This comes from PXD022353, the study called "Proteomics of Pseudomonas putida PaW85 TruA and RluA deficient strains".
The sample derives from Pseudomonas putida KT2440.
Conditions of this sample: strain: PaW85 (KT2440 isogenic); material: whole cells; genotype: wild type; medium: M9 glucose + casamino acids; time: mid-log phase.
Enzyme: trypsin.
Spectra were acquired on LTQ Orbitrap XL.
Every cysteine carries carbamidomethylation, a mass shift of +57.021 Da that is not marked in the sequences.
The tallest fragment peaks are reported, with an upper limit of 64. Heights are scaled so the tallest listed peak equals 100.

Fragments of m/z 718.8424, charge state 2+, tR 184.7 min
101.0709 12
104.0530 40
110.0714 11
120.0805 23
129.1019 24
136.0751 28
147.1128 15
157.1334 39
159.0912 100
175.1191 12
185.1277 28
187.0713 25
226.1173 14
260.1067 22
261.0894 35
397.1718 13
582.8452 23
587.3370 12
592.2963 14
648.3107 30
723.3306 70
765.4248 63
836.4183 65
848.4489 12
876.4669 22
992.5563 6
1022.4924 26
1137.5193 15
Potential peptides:
1. EGLDWLMNETTK - 0.99
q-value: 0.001
Source protein: DNA gyrase subunit B (gyrB, P13364)
Residues: 723-734
Taxon: Pseudomonas putida
Measured neutral mass: 1435.670 Da
Fragment matches: y1 = 147.11; y5 = 592.30; y6 = 723.33; y7 = 836.42; y8 = 1022.49; y9 = 1137.52; b2 = 187.07; y1-H2O = 129.10; b4-H2O = 397.17; imm M = 104.05; imm W = 159.09